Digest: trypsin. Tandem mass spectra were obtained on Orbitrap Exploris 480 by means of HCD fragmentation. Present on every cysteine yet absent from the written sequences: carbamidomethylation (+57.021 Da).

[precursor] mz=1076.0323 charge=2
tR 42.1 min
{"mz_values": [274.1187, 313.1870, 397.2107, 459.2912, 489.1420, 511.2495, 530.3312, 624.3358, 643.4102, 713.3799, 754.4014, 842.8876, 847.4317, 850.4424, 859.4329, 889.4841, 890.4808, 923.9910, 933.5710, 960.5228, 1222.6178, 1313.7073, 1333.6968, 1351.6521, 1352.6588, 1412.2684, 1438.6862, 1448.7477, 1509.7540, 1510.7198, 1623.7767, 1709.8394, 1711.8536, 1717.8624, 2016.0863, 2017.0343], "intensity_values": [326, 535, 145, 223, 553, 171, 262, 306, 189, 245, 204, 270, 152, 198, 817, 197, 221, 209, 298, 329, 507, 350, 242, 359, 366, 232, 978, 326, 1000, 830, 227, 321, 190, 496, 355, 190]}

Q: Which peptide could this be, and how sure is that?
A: {"NVVESLASEFDAMDIAAAAVK": "99%"}

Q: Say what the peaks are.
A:
313.19 b3
459.29 y5
511.25 b5-H2O
530.33 y6
624.34 b6-H2O
643.41 y7
713.38 b7
889.48 y9
890.48 y9 iso1
960.52 y10
1222.62 y12
1351.65 y13
1352.66 y13 iso1
1438.69 y14
1509.75 y15
1709.84 y17

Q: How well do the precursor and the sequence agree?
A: m/z calculated: 1076.0355. Resulting error: -3.0 ppm.

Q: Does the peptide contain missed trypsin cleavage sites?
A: There are none.